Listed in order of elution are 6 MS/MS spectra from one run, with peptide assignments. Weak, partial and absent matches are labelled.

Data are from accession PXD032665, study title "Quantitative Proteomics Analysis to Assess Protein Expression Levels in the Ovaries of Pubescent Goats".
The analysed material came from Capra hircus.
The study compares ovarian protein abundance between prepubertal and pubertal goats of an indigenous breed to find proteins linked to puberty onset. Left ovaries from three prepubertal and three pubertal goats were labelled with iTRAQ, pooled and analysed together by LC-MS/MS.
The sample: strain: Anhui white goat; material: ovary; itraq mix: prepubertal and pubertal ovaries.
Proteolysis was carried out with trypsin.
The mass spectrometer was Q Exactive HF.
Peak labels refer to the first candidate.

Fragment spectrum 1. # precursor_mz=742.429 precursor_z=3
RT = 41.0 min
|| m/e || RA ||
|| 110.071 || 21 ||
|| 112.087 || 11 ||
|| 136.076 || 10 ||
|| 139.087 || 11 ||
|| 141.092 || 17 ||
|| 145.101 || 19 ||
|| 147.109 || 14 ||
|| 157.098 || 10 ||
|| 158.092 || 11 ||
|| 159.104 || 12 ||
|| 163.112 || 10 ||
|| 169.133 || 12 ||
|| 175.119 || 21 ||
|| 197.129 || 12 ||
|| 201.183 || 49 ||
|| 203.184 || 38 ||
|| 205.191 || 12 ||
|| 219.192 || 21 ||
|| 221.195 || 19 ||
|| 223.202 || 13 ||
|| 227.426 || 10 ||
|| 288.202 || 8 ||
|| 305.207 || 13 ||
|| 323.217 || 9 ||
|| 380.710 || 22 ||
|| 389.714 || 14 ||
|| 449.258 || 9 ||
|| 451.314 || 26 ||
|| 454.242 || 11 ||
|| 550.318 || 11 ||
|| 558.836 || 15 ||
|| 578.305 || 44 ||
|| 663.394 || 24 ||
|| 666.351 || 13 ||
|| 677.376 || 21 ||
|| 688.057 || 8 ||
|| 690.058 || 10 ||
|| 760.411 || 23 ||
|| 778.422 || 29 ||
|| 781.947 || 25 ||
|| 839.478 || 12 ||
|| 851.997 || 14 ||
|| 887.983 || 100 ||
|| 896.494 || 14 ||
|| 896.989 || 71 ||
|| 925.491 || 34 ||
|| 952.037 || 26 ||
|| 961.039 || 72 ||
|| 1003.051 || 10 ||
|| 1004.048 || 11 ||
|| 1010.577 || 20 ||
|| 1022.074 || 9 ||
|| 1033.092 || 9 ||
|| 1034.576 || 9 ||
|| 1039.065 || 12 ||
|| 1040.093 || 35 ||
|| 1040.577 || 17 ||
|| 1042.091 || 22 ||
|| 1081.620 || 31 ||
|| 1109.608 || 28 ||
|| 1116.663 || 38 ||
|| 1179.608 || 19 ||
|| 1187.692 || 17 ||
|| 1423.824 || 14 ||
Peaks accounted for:
m/z 451.314: y_1
m/z 663.394: y_3
m/z 1116.663: y_7
m/z 558.836: y_7^2
m/z 1187.692: y_8
m/z 578.305: b_2
m/z 677.376: b_3
m/z 778.422: b_4
m/z 925.491: b_5
m/z 1109.608: b_7
m/z 781.947: b_11^2
m/z 887.983: b_13^2
m/z 760.411: b_4-18
m/z 550.318: a_2
m/z 1081.620: a_7
m/z 666.351: int. PVTRPD
m/z 112.087: imm(R-17)
Ranking: {"[iTRAQ8plex]-SE[Carbamidomethyl]VTFLAPVTRPDK[iTRAQ8plex]": "65%", "anything else": "35%"}

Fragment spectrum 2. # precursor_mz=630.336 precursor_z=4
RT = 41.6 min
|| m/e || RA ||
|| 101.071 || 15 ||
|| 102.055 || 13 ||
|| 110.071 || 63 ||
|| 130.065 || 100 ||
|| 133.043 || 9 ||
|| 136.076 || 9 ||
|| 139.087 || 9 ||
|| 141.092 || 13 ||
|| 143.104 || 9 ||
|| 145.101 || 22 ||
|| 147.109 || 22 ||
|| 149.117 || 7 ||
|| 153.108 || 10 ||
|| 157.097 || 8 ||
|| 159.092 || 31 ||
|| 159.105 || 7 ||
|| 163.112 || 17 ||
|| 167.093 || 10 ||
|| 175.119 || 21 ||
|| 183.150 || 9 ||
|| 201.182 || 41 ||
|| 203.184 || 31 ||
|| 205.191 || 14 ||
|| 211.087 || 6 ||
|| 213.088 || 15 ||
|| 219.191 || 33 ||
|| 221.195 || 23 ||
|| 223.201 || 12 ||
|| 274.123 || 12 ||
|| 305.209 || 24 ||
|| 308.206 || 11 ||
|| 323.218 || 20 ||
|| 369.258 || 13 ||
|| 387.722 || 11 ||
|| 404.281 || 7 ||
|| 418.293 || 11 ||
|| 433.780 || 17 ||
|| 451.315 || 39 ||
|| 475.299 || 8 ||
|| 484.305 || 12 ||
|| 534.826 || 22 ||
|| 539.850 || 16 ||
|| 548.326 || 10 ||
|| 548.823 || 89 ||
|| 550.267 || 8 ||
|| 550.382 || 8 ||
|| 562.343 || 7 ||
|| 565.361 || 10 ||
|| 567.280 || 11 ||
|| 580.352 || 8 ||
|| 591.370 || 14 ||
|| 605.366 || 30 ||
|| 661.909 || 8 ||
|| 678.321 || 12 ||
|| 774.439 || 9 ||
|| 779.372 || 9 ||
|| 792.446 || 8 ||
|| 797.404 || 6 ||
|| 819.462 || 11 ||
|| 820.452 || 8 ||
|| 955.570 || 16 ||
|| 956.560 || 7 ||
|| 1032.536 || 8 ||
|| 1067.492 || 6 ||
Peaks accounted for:
m/z 175.119: y_1
m/z 567.280: y_4
m/z 678.321: y_5
m/z 779.372: y_6
m/z 369.258: b_1^2
m/z 433.780: b_2^2
m/z 484.305: b_3^2
m/z 548.823: b_4^2
m/z 605.366: b_5^2
m/z 661.909: b_6^2
m/z 550.267: y_4-17
m/z 475.299: b_3-18^2
m/z 101.071: imm(Q)
m/z 102.055: imm(E)
m/z 136.076: imm(Y)
m/z 159.092: imm(W)
Ranking: {"[iTRAQ8plex]-K[iTRAQ8plex]ETEILSGSWTE[Dehydrated]QTYR": "50%", "[iTRAQ8plex]-K[iTRAQ8plex]ETEILSGSWT[Dehydrated]EQTYR": "25%", "anything else": "25%"}

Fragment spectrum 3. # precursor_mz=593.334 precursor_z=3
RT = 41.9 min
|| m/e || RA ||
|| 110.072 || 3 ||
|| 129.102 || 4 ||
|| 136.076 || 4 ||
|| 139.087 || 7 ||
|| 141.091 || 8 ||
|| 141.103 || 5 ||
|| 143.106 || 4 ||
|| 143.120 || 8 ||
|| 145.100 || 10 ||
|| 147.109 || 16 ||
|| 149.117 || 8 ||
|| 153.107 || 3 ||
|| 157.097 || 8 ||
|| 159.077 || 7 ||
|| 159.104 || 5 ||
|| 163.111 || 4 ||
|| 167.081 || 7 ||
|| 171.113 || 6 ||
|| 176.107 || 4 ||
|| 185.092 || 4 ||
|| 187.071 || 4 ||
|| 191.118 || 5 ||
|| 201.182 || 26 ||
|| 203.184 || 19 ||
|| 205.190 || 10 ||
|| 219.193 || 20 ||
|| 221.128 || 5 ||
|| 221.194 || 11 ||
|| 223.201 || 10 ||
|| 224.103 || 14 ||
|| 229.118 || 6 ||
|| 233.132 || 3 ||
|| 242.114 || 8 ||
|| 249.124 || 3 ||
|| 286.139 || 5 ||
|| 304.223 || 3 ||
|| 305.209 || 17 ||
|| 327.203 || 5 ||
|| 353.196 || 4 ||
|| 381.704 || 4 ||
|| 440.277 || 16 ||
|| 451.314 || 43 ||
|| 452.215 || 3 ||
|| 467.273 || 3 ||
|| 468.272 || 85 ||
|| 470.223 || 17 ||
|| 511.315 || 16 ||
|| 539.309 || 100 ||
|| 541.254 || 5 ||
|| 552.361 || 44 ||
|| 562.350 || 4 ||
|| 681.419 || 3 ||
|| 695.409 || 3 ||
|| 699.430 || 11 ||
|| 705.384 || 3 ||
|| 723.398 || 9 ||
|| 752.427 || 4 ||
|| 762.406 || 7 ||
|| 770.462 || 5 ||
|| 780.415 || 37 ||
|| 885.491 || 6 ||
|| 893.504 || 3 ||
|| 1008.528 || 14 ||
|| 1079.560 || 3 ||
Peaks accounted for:
m/z 451.314: y_1
m/z 552.361: y_2
m/z 699.430: y_3
m/z 770.462: y_4
m/z 885.491: y_5
m/z 468.272: b_1
m/z 539.309: b_2
m/z 723.398: b_4
m/z 780.415: b_5
m/z 893.504: b_6
m/z 1008.528: b_7
m/z 1079.560: b_8
m/z 681.419: y_3-18
m/z 705.384: b_4-18
m/z 762.406: b_5-18
m/z 440.277: a_1
m/z 511.315: a_2
m/z 157.097: int. PS-28
m/z 159.077: int. DA-28
m/z 167.081: int. PS-18
m/z 171.113: int. GI
m/z 185.092: int. PS
m/z 187.071: int. DA
m/z 224.103: int. PSG-18
m/z 229.118: int. ID
m/z 242.114: int. PSG
m/z 286.139: int. GID
m/z 470.223: int. PSGID
m/z 541.254: int. PSGIDA
m/z 136.076: imm(Y)
m/z 305.209: whole tag
Ranking: {"[iTRAQ8plex]-YAPSGIDAFTK[iTRAQ8plex]": "99%"}
Molecular formula: C68[13C]14H128N18[15N]2O23

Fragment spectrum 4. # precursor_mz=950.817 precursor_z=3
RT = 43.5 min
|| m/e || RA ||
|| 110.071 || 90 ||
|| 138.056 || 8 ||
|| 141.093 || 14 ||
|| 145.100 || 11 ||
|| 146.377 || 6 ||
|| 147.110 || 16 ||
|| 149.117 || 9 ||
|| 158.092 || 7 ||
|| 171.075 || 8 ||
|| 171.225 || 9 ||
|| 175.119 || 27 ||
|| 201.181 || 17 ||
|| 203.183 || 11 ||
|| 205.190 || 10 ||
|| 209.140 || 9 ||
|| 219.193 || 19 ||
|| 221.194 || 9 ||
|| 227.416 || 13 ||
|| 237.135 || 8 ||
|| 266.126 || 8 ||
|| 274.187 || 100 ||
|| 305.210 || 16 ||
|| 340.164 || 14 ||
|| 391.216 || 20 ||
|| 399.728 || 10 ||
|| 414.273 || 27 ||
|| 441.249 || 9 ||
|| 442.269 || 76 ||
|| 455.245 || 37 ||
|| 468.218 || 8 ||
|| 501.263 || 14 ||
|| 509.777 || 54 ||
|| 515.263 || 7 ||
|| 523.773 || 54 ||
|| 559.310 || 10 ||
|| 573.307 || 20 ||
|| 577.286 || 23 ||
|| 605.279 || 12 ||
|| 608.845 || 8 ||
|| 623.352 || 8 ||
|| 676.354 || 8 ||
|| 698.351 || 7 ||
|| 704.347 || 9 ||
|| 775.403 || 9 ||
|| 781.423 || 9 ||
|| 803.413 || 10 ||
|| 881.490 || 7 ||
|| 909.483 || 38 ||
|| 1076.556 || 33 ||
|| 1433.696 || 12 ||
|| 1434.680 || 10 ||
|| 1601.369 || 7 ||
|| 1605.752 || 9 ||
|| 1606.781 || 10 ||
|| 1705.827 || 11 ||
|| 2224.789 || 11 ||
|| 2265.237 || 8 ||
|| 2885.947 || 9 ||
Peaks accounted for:
m/z 175.119: y_1
m/z 274.187: y_2
m/z 775.403: y_6
m/z 1076.556: y_9
m/z 1433.696: y_13
m/z 1605.752: y_15
m/z 442.269: b_1
m/z 781.423: b_4
m/z 391.216: b_4^2
m/z 909.483: b_5
m/z 455.245: b_5^2
m/z 523.773: b_6^2
m/z 573.307: b_7^2
m/z 158.092: y_1-17
m/z 501.263: y_8-18^2
m/z 515.263: b_6-17^2
m/z 414.273: a_1
m/z 881.490: a_5
m/z 209.140: int. HV-28
m/z 237.135: int. HV
m/z 266.126: int. QH
m/z 340.164: int. PNQ
m/z 468.218: int. PNQQ
m/z 605.279: int. PNQQH
m/z 704.347: int. PNQQHV
m/z 110.071: imm(H)
m/z 305.210: whole tag
Ranking: {"[iTRAQ8plex]-HPNQQHVVATGGQDGMLSIWDVR isolated at M+1": "98%"}
Molecular formula: C116[13C]7H193N38[15N]O37S

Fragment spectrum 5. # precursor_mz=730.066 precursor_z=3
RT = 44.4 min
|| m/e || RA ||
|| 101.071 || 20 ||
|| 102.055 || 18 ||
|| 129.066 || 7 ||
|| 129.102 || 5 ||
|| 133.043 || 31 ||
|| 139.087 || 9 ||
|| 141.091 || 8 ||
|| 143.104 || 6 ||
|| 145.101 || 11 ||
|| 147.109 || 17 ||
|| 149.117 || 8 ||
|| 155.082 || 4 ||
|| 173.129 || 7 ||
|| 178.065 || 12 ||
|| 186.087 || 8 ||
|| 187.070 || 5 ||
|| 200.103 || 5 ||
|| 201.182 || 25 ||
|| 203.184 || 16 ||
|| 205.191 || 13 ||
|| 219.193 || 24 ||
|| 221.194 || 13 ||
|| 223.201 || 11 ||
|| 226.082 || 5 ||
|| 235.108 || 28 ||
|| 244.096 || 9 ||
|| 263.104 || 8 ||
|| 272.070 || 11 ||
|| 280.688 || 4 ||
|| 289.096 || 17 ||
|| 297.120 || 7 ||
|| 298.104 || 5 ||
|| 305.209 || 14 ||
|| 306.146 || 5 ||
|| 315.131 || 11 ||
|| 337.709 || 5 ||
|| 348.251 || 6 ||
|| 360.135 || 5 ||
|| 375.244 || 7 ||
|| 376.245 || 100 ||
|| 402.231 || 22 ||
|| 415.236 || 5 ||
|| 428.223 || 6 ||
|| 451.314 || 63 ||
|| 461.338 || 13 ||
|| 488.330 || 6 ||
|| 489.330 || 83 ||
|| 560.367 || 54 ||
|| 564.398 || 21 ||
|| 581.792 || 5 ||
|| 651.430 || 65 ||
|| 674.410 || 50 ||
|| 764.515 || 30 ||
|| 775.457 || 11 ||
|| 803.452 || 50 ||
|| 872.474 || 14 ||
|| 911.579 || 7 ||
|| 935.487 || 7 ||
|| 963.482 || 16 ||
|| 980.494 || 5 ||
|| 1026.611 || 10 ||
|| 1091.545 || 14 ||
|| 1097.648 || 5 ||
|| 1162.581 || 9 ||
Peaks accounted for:
m/z 451.314: y_1
m/z 564.398: y_2
m/z 651.430: y_3
m/z 764.515: y_4
m/z 911.579: y_5
m/z 1026.611: y_6
m/z 1097.648: y_7
m/z 376.245: b_1
m/z 489.330: b_2
m/z 560.367: b_3
m/z 674.410: b_4
m/z 803.452: b_5
m/z 963.482: b_6
m/z 1091.545: b_7
m/z 1162.581: b_8
m/z 348.251: a_1
m/z 461.338: a_2
m/z 775.457: a_5
m/z 935.487: a_6
m/z 186.087: int. AN
m/z 187.070: int. AN[Deamidated]
m/z 200.103: int. QA
m/z 235.108: int. N[Deamidated]F-28
m/z 263.104: int. N[Deamidated]F
m/z 289.096: int. C[Carbamidomethyl]Q
m/z 297.120: int. ANE-18
m/z 315.131: int. ANE
m/z 101.071: imm(Q)
m/z 102.055: imm(E)
m/z 133.043: imm(C(cam))
m/z 305.209: whole tag
Ranking: {"[iTRAQ8plex]-AIANEC[Carbamidomethyl]QAN[Deamidated]FISIK[iTRAQ8plex]": "98%"}
Molecular formula: C82[13C]14H158N24[15N]2O29S

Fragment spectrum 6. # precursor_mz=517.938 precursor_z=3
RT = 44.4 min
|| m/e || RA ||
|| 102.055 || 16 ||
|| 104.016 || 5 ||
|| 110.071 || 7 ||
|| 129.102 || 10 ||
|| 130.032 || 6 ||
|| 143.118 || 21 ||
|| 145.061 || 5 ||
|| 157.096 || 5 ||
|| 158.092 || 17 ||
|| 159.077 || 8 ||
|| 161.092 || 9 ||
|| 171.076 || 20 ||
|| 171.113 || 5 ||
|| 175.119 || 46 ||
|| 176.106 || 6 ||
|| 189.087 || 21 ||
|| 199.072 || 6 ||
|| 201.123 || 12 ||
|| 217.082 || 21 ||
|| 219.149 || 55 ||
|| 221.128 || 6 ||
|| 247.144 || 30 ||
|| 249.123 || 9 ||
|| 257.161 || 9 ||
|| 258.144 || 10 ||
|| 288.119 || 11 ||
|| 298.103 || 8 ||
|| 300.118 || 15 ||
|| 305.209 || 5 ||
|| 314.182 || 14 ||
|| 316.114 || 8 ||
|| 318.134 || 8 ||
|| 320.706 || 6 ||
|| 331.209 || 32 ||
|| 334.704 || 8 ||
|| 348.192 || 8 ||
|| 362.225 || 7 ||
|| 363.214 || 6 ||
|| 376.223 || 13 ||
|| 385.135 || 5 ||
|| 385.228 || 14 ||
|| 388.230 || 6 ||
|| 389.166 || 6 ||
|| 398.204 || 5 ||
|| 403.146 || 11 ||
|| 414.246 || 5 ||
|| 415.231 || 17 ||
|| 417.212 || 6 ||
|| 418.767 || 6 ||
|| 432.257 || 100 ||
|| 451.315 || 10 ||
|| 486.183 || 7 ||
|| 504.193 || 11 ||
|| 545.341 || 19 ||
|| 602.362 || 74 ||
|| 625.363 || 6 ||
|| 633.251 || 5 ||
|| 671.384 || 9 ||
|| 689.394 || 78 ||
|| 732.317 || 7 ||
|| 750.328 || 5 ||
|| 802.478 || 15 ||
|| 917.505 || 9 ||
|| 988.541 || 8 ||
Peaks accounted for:
m/z 175.119: y_1
m/z 331.209: y_3
m/z 432.257: y_4
m/z 545.341: y_5
m/z 602.362: y_6
m/z 689.394: y_7
m/z 802.478: y_8
m/z 917.505: y_9
m/z 988.541: y_10
m/z 247.144: b_2
m/z 348.192: b_3
m/z 750.328: b_7
m/z 158.092: y_1-17
m/z 257.161: y_2-17
m/z 314.182: y_3-17
m/z 414.246: y_4-18
m/z 415.231: y_4-17
m/z 671.384: y_7-18
m/z 417.212: b_4-18
m/z 732.317: b_7-18
m/z 219.149: a_2
m/z 129.102: int. GV-28
m/z 143.118: int. GI-28
m/z 145.061: int. SG
m/z 157.096: int. GV
m/z 159.077: int. TG
m/z 161.092: int. TS-28
m/z 171.076: int. TS-18
m/z 171.113: int. GI
m/z 189.087: int. TS
m/z 199.072: int. SE-18
m/z 201.123: int. LS
m/z 217.082: int. SE
m/z 221.128: int. FT-28
m/z 249.123: int. FT
m/z 258.144: int. LSG
m/z 288.119: int. SEA
m/z 298.103: int. EAD-18
m/z 316.114: int. EAD
m/z 389.166: int. TSEA
m/z 403.146: int. SEAD
m/z 102.055: imm(E)
Ranking: {"VFTSEADLSGITGVR": "99%"}
Molecular formula: C67H110N18O24